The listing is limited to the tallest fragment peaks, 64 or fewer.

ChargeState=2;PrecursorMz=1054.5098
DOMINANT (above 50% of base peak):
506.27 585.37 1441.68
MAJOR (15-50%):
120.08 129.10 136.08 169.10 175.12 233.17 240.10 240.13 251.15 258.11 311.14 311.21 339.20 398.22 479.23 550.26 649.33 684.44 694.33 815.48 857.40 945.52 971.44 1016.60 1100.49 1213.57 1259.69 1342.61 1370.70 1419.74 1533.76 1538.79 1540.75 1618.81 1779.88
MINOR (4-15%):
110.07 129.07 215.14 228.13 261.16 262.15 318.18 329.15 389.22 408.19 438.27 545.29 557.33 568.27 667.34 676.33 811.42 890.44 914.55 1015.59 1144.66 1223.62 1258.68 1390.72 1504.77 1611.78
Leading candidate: EQAPAAVVELENYGMPFSR (prob. 99%)
Identified fragments:
  175.12 y1
  262.15 y2
  506.27 y4
  694.33 y6
  857.40 y7
  971.44 y8
  1100.49 y9
  1213.57 y10
  1342.61 y11
  1441.68 y12
  1540.75 y13
  1611.78 y14
  1779.88 y16
  890.44 y16(2+)
  258.11 b2
  329.15 b3
  568.27 b6
  667.34 b7
  676.33 y6-18
  240.10 b2-18
  311.14 b3-18
  408.19 b4-18
  479.23 b5-18
  550.26 b6-18
  649.33 b7-18
  169.10 internal AP
  240.13 internal APA
  339.20 internal PAAV
  438.27 internal PAAVV
  120.08 immonium F
  136.08 immonium Y

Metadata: Sample organism: Homo sapiens. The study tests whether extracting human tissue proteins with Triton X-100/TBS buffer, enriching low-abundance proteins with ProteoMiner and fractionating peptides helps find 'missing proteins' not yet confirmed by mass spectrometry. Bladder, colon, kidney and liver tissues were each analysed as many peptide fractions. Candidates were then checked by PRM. Sample conditions: material: kidney tissue; method: LC-MS/MS, Q Exactive HF. Acquired with HCD fragmentation.